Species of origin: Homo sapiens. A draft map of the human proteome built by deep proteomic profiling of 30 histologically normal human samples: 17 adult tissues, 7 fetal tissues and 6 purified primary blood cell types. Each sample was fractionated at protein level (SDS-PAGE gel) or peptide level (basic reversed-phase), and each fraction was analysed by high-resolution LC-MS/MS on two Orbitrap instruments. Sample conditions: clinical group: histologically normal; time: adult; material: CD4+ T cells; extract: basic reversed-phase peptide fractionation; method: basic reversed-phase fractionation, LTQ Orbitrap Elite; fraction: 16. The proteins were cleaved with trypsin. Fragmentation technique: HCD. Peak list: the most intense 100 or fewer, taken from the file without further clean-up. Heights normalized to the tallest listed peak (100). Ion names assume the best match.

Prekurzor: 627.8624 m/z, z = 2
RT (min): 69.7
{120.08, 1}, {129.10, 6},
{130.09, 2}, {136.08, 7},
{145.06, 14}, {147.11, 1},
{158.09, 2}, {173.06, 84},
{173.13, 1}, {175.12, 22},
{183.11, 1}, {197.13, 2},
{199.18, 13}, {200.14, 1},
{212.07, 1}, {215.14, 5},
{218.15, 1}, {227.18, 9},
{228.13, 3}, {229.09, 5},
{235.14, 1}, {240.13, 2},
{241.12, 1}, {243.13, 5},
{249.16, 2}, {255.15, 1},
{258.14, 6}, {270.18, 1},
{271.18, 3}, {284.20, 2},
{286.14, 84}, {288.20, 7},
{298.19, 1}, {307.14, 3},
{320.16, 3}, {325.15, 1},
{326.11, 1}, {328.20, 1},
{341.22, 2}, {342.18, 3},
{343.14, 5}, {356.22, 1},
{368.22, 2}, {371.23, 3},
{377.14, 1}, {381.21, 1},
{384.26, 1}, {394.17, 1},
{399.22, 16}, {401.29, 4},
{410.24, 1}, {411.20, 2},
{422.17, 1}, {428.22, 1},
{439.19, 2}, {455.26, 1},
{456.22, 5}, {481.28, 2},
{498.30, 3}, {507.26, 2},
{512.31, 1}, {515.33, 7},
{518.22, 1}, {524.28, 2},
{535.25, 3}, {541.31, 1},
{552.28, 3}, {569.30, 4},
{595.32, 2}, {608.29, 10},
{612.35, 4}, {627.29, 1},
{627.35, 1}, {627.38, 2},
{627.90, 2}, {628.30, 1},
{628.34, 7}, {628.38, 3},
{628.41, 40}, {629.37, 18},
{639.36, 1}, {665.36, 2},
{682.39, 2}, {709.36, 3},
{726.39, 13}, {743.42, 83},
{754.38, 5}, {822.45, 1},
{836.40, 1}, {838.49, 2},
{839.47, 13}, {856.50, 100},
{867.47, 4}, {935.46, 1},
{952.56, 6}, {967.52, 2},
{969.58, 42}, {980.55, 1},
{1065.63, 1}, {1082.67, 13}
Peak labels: y1 at 175.12, y2 at 288.20, y3 at 401.29, y4 at 515.33, y6 at 743.42, y7 at 856.50, y8 at 969.58, y9 at 1082.67, b1 at 173.06, b2 at 286.14, b3 at 399.22, b4 at 512.31, b8 at 967.52, y1-NH3 at 158.09, y2-NH3 at 271.18, y3-NH3 at 384.26, y4-NH3 at 498.30, y5-NH3 at 612.35, y6-NH3 at 726.39, y7-NH3 at 839.47, y8-NH3 at 952.56, y9-NH3 at 1065.63, b3-H2O at 381.21, a1 at 145.06, a2 at 258.14, a3 at 371.23, int. LL-CO at 199.18, int. LN-CO at 200.14, int. LL at 227.18, int. LN at 228.13, int. NN at 229.09, int. LLN at 341.22, int. LNN at 342.18, int. NNN at 343.14, int. LLNN at 455.26, int. LNNN at 456.22
Potential peptides:
1. [Carbamyl]-ELLLNNNLLR (confidence 99%)
Mods: carbamylation on the N-terminus; Chemical formula: C54H95N17O17; Monoisotopic mass: 1253.7092 Da; Mass error: +0.8 ppm; Share of listed intensity explained: 75%; Bond coverage: 8 of 9; Measured neutral mass: 1253.710 Da